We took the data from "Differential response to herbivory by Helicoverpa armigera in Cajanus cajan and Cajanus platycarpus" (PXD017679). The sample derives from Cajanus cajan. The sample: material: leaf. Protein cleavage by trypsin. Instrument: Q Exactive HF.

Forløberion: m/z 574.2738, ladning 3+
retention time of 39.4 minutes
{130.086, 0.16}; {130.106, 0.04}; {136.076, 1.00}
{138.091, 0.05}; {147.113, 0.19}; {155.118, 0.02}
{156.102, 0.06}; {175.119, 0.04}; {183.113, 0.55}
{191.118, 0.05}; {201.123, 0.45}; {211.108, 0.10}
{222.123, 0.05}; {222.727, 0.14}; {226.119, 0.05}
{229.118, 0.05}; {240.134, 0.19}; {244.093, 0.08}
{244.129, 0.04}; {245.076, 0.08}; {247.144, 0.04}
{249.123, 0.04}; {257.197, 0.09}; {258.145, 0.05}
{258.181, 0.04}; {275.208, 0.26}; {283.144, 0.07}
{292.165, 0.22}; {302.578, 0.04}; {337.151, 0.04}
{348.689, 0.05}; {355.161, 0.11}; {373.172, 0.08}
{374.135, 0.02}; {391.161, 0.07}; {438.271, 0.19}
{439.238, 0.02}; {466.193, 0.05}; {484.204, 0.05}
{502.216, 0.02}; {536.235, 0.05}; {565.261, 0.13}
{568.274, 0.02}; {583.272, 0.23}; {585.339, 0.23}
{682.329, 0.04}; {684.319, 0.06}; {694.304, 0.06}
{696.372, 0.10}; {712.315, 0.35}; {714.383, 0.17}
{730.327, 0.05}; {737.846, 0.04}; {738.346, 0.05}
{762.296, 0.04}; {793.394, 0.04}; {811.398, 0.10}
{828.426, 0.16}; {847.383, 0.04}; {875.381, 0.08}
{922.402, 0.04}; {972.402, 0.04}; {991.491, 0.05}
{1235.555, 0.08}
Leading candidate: EVEKDEYNEFYKK, 0.99
Modifications: none; Molecular formula: C78H113N17O27; Calculated monoisotopic mass: 1719.7992 Da; Explained intensity: 74%; Backbone bonds with an ion: 10 of 12; Organism: Cajanus cajan; Observed mass: 1719.800 Da
Marked peaks: y1 +K = 147.113, y2 +K = 275.208, y3 +Y = 438.271, y4 +F = 585.339, y5 +E = 714.383, y6 +N = 828.426, y7 +Y = 991.491, y9 +DE = 1235.555, y10^2 +K = 682.329, b2 +EV = 229.118, b6 = 730.327, y1-17 = 130.086, y2-18 = 257.197, y2-17 = 258.181, y5-18 = 696.372, y5-18^2 = 348.689, y6-17 = 811.398, y11-18^2 = 737.846, b2-18 = 211.108, b5-18 = 583.272, b6-18 = 712.315, b7-18 = 875.381, a2 = 201.123, prec-18^3 = 568.274, int(EK-18) = 240.134, int(NE) = 244.093, int(KD) = 244.129, int(DE) = 245.076, int(EK) = 258.145, int(YK) = 292.165, int(EKD-18) = 355.161, int(EKD) = 373.172, int(NEF) = 391.161, int(EKDE) = 502.216, int(KDEY) = 536.235, Imm-Y = 136.076, y11-18^2 isotope = 738.346